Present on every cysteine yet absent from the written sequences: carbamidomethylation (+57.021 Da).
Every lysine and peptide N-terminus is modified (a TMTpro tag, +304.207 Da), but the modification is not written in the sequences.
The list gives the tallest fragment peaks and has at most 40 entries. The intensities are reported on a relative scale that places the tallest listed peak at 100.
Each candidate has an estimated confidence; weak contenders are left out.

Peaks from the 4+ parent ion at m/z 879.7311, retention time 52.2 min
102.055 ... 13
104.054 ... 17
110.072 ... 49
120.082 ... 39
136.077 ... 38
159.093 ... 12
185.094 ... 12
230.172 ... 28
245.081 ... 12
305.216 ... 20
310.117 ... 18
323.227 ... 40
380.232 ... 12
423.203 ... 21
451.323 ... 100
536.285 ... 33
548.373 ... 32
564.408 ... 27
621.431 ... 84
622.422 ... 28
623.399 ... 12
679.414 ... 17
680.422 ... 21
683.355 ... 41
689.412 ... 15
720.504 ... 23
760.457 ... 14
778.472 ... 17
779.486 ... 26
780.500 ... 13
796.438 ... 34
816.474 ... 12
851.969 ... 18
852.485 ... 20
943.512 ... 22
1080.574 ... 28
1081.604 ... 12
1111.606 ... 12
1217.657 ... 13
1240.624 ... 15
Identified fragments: 451.32 y1; 621.43 y3; 110.07 immonium H; 120.08 immonium F; 1080.57 b18++; 564.41 y2; 720.50 y4; 305.22 intact tag; 851.97 b13++; 104.05 immonium M; 102.06 immonium E; 816.47 b12++
Likeliest peptide: HGDLLFLFPSSLAGPSSEMETSTSVGLK
Posterior probability: 90%
Mods: only the fixed ones; Mass error: +12.5 ppm; Matched intensity: 42%; Cleavages seen: 7 of 27; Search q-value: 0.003; Neutral mass: 3514.895 Da; Stretches of unproven order: H1-L12, G14-E18, M19-S24

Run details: Sample: Mus musculus. Experimental condition: material: medial prefrontal cortex. The sample was digested using trypsin. The mass spectrometer was Orbitrap Fusion Lumos.